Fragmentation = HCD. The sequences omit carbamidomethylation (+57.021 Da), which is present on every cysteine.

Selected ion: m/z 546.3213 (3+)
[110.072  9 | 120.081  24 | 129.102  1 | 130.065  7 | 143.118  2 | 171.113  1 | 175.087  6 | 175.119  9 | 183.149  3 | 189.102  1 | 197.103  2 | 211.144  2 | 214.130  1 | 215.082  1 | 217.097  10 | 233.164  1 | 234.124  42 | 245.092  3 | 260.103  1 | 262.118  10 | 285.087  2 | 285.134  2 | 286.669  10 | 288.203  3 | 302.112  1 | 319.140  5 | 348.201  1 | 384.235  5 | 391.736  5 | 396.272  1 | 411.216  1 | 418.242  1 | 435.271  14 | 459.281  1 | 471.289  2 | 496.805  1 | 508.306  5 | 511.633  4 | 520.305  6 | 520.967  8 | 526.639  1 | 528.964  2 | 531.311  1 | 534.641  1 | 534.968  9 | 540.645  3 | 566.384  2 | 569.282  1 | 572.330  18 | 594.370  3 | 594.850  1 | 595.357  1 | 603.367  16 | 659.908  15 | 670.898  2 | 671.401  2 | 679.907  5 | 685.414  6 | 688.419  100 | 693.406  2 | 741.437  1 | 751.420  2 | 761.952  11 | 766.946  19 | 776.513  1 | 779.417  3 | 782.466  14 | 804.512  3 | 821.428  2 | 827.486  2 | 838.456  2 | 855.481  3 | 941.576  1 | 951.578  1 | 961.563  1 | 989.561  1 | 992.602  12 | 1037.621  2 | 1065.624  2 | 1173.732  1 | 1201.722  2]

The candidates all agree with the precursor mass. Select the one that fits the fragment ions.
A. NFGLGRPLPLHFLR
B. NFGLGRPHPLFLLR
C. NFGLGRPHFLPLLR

A, i.e. NFGLGRPLPLHFLR.

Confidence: 99%
Assignments: 110.07 [Imm-H], 120.08 [Imm-F], 143.12 [internal-GL-28], 171.11 [internal-GL], 175.12 [y1], 183.15 [internal-PL-28], 211.14 [internal-PL], 214.13 [internal-GR], 234.12 [a2], 245.09 [b2-17], 262.12 [b2], 285.13 [internal-HF], 286.67 [y4^2+], 288.20 [y2], 302.11 [b3-17], 319.14 [b3], 348.20 [internal-PLH], 384.24 [internal-GLGR], 391.74 [y6^2+], 418.24 [y3-17], 435.27 [y3], 459.28 [y12^3+], 496.81 [y8^2+], 508.31 [y13^3+], 540.65 [p-17^3+], 572.33 [y4], 594.85 [y10-17^2+], 595.36 [y10-17^2+ isotope], 603.37 [y10^2+], 659.91 [y11^2+], 679.91 [y12-17^2+], 685.41 [y5], 688.42 [y12^2+], 761.95 [y13^2+], 782.47 [y6], 827.49 [a8], 838.46 [b8-17], 855.48 [b8], 992.60 [y8], 1037.62 [a10], 1065.62 [b10]